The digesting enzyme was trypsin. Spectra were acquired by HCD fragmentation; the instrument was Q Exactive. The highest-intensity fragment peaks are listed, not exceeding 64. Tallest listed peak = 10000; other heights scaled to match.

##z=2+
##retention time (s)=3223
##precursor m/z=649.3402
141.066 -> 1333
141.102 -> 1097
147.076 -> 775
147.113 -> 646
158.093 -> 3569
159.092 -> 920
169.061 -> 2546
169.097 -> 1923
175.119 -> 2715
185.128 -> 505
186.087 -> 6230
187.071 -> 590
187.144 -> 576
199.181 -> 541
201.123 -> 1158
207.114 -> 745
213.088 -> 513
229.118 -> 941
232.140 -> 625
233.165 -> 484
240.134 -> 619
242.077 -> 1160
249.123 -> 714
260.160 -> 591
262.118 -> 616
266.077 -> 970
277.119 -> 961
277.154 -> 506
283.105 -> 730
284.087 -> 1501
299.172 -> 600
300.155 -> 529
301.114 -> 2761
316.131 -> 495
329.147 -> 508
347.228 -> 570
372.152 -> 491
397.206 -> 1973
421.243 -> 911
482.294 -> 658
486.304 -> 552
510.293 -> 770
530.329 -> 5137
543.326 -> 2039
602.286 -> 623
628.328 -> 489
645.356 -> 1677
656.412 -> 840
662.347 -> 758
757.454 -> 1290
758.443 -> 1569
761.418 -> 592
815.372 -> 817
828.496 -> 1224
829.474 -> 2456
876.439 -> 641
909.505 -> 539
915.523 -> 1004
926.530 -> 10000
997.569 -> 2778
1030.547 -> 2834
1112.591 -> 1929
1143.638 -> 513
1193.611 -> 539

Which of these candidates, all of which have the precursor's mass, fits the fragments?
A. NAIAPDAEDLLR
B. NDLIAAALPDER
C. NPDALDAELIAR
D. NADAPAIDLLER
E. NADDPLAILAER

D, sequence NADAPAIDLLER.

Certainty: confident, 99%
Fragment ions: {"141.102": "internal-AP-CO", "158.093": "a(2)+", "169.061": "b(2)-NH3+", "169.097": "internal-AP", "175.119": "y(1)+", "185.128": "internal-AI", "186.087": "b(2)+", "187.071": "internal-AD", "201.123": "internal-ID-CO", "229.118": "internal-ID", "240.134": "internal-APA", "283.105": "b(3)-H2O+", "284.087": "b(3)-NH3+", "300.155": "internal-AID", "301.114": "b(3)+", "372.152": "b(4)+", "397.206": "internal-PAID", "510.293": "internal-PAIDL", "530.329": "y(4)+", "628.328": "y(5)-NH3+", "645.356": "y(5)+", "758.443": "y(6)+", "829.474": "y(7)+", "909.505": "y(8)-NH3+", "926.530": "y(8)+", "997.569": "y(9)+", "1112.591": "y(10)+"}